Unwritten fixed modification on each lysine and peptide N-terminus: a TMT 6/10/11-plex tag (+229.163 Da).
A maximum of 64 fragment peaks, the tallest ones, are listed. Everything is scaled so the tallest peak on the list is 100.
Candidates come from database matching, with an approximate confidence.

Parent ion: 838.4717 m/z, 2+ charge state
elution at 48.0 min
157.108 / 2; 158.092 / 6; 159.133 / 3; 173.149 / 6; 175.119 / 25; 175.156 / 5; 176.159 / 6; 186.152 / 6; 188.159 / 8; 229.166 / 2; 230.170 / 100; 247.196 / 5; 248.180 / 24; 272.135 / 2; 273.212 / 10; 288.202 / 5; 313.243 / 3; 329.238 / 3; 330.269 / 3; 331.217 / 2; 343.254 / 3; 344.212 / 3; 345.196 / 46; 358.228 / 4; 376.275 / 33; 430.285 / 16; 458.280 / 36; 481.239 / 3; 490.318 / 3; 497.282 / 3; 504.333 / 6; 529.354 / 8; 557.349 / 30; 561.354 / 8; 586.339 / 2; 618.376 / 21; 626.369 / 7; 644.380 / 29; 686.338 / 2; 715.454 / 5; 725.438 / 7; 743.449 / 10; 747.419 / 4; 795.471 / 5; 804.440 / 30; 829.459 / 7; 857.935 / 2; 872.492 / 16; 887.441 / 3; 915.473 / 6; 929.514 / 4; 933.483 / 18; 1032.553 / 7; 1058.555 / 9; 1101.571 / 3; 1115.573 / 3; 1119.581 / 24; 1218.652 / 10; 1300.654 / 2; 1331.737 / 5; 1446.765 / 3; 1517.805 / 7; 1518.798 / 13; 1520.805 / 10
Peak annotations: y1 376.275 | y2 504.333 | y3 561.354 | y4 618.376 | y5 747.419 | y6 804.440 | y7 933.483 | y8 1032.553 | y9 1119.581 | y10 1218.652 | y11 1331.737 | b1 345.196 | b2 458.280 | b3 557.349 | b4 644.380 | b5 743.449 | b6 872.492 | b7 929.514 | b8 1058.555 | b9 1115.573 | b11 1300.654 | y7-H2O 915.473 | y9-H2O 1101.571 | b4-H2O 626.369 | b5-H2O 725.438 | a2 430.285 | a3 529.354 | a5 715.454 | p-H2O(2+) 829.459 | tag ion 230.170
Peptide matches: {"DLVSVEGEGGQK": "90%"}
Mods: only the fixed ones; Molecular formula: C66[13C]8H124N16[15N]2O25; Calculated monoisotopic mass: 1674.9194 Da; Error: +5.6 ppm; Explained intensity: 73%; Bonds covered: 11 of 11; Species: Drosophila melanogaster

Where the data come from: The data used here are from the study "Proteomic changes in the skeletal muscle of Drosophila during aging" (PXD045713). The sample is from Drosophila melanogaster. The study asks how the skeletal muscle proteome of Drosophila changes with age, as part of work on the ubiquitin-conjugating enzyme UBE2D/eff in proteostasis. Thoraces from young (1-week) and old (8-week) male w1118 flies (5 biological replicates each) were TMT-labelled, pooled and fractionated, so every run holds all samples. Enzymatic digestion was performed using trypsin. Fragment spectra were generated by HCD and measured on Orbitrap Fusion.